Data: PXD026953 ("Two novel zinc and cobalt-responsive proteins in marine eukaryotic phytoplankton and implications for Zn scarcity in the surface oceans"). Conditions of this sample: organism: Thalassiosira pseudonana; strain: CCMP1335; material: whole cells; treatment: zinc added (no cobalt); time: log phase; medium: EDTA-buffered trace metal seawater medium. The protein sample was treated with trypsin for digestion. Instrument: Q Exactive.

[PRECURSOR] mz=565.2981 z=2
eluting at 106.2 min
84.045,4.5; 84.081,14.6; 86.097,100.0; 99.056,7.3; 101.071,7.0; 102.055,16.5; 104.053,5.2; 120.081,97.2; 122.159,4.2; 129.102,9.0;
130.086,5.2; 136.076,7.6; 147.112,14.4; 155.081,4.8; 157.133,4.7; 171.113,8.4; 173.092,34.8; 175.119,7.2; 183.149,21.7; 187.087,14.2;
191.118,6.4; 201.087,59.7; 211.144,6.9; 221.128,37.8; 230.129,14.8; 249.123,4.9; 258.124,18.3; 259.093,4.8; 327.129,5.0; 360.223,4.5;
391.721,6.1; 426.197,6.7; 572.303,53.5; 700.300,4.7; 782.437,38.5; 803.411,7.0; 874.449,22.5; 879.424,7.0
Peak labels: 147.112 (y(1)), 360.223 (y(3)), 572.303 (y(5)), 782.437 (y(7)), 391.721 (y(7)++), 201.087 (b(2)), 129.102 (y(1)-H2O), 130.086 (y(1)-NH3), 173.092 (a(2)), 183.149 (internal PL-CO), 211.144 (internal PL), 327.129 (internal PDN), 426.197 (internal PDNV), 84.045 (immonium E-H2O), 84.081 (immonium K-NH3), 86.097 (immonium L/I), 102.055 (immonium E), 120.081 (immonium F)
Top candidate: AEFPLPDNVK
How sure: 99%
Mods: none
Chemical formula: C52H80N12O16
Mass error: +0.1 ppm
Share of listed intensity explained: 71%
Bonds covered: 5 of 9
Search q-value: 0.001
Source protein: Uncharacterized protein (THAPSDRAFT_3481, B8BXX2)
Protein positions: 2-11
Measured neutral mass: 1128.582 Da
Order not fixed by the main ion series: A1-E2, P4-L5, P6-D7, N8-V9